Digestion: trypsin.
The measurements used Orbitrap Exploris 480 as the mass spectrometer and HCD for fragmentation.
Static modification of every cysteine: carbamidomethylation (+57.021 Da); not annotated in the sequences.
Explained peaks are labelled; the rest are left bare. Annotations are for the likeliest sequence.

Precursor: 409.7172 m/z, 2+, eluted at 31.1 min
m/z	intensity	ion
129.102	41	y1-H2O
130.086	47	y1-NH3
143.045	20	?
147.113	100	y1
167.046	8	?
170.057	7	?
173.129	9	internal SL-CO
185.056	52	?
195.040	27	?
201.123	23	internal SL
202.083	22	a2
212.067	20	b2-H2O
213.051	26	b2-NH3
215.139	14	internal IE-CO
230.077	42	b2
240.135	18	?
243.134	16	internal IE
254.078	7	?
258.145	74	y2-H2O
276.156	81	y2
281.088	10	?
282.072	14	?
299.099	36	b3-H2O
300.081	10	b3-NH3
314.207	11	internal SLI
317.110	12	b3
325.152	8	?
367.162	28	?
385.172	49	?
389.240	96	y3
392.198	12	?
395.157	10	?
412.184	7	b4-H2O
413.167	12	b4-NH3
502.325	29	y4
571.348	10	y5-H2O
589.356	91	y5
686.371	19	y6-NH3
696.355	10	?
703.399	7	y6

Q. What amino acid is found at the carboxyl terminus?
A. Lysine, K.

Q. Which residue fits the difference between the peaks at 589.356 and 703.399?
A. A residue mass of 114.043, that of asparagine (N), matches the observed gap of 114.043.

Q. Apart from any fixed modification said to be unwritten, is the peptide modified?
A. No modification to report.

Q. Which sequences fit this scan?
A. DNSLIEK, probability 0.99

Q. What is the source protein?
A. Large ribosomal subunit protein uL30 (rpl7, Q6Q417), residues 169 to 175.

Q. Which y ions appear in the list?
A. y1, y2, y3, y4, y5 and y6.

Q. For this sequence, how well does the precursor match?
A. The deviation from the calculated m/z of 409.7164 is +2.1 ppm.

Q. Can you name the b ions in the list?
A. b2 and b3.